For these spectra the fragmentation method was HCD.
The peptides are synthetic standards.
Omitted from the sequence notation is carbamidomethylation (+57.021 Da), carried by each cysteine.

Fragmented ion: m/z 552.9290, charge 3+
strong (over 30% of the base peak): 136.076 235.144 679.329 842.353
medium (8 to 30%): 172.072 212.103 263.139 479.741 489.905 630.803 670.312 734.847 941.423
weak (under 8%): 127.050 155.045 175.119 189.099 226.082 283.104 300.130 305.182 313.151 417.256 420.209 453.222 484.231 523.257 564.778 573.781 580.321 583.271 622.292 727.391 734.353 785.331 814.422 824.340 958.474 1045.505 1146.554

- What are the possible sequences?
  1. GNQPNTSGSSFYNKR (99%)

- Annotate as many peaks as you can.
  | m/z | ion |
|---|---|
| 679.329 | y12^2 |
| 136.076 | imm. Y |
| 172.072 | b2 |
| 734.847 | y13-17^2 |
| 479.741 | y8^2 |
| 212.103 | internal PN |
| 630.803 | y11^2 |
| 523.257 | y9^2 |
| 958.474 | y8 |
| 1045.505 | y9 |
| 1146.554 | y10 |
| 283.104 | b3-17 |
| 573.781 | y10^2 |
| 300.130 | b3 |
| 734.353 | y13-18^2 |
| 580.321 | y4 |
| 155.045 | b2-17 |
| 453.222 | y12^3 |
| 814.422 | y6 |
| 622.292 | y11-17^2 |
| 727.391 | y5 |
| 175.119 | y1 |
| 417.256 | y3 |
| 564.778 | y10-18^2 |
| 313.151 | internal PNT |